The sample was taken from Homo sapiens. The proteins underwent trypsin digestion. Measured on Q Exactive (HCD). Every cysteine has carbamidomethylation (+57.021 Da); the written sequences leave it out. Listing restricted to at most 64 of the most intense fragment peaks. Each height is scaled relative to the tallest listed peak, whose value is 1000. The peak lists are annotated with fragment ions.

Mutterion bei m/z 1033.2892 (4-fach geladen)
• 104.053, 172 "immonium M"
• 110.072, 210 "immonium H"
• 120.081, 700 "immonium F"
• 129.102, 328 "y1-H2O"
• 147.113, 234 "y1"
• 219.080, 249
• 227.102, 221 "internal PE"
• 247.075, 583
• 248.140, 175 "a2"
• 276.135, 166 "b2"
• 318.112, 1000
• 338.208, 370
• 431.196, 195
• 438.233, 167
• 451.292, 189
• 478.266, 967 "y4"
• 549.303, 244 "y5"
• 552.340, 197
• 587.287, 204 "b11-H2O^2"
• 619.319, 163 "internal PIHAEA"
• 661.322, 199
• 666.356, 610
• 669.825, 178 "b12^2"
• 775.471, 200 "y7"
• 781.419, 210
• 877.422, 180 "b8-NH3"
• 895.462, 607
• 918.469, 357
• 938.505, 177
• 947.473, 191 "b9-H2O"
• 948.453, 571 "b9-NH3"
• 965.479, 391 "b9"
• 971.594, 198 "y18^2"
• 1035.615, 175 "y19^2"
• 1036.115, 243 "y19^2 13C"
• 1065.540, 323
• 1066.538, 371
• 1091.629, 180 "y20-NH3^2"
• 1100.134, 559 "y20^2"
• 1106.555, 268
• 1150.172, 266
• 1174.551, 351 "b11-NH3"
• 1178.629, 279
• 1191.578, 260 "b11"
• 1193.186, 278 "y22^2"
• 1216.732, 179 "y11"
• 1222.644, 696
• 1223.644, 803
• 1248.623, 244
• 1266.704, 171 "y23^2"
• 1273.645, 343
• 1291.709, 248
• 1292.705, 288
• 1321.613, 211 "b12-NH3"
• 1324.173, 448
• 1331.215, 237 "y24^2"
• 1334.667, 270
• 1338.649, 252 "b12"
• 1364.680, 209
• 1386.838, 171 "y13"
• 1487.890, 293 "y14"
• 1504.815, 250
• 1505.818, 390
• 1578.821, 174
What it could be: {"QFAPIHAEAPEFMEM(ox)SVEQEILVTGIKVVDLLAPYAK": "90%", "QFAPIHAEAPEFM(ox)EMSVEQEILVTGIKVVDLLAPYAK": "5%"}
These differ only in where the modification sits.
Monoisotopic mass: 4129.1156 Da; Cleavages seen: 17 of 36; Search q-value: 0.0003; Protein: ATP synthase F(1) complex subunit beta, mitochondrial (ATP5F1B, P06576); Order not fixed by the main ion series: Q1-F2, A3-A9, P10-E11, S16-V17, E20-V23, G25-I26, K27-D30, P34-A36